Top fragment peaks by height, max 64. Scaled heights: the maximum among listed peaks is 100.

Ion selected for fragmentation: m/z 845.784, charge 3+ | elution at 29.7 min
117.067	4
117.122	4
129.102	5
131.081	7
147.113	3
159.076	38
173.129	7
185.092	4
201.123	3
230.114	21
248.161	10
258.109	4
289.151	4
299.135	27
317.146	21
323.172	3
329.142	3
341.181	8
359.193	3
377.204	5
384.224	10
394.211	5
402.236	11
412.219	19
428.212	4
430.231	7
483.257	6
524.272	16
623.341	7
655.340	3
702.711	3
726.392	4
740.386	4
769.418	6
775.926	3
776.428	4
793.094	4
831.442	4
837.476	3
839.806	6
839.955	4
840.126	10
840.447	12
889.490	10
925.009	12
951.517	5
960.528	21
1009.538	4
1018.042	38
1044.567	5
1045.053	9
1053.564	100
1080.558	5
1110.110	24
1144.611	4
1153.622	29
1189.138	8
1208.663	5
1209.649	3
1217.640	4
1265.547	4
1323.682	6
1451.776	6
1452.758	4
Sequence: TQSLAADARIGN(-17.03)KSGLGLFLYNDK (doubtful); alternatively TQSLAADARIGNKSGLGLFLYN(-17.03)DK (doubtful)
Positional isomers that this scan does not fully resolve.
Measured neutral mass: 2534.330 Da
Interpreted peaks for the leading candidate:
* 129.102 = y1-H2O
* 147.113 = y1
* 173.129 = internal SL-CO
* 201.123 = internal SL
* 230.114 = b2
* 258.109 = internal AAD
* 289.151 = a3
* 299.135 = b3-H2O
* 317.146 = b3
* 402.236 = a4
* 412.219 = b4-H2O
* 430.231 = b4
* 483.257 = b5-H2O
* 655.340 = b13++
* 726.392 = y13++
* 769.418 = y22+++
* 889.490 = y16++
* 925.009 = y17++
* 951.517 = y8-H2O
* 1009.538 = b10-H2O
* 1018.042 = y19++
* 1044.567 = y20-H2O++
* 1045.053 = y20-NH3++
* 1053.564 = y20++
* 1080.558 = b21++
* 1110.110 = y21++
* 1144.611 = y22-H2O++
* 1153.622 = y22++
* 1208.663 = y11-H2O
* 1217.640 = y23++
* 1451.776 = y13

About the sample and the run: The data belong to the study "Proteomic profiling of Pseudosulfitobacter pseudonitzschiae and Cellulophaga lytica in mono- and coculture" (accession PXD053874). The study's record names Cellulophaga lytica and Pseudosulfitobacter pseudonitzschiae. Experimental condition: material: cells from agar colonies; medium: RMAR agar (1.2% agar). Proteolysis: trypsin. Fragment spectra were generated by HCD and measured on Orbitrap Exploris 480.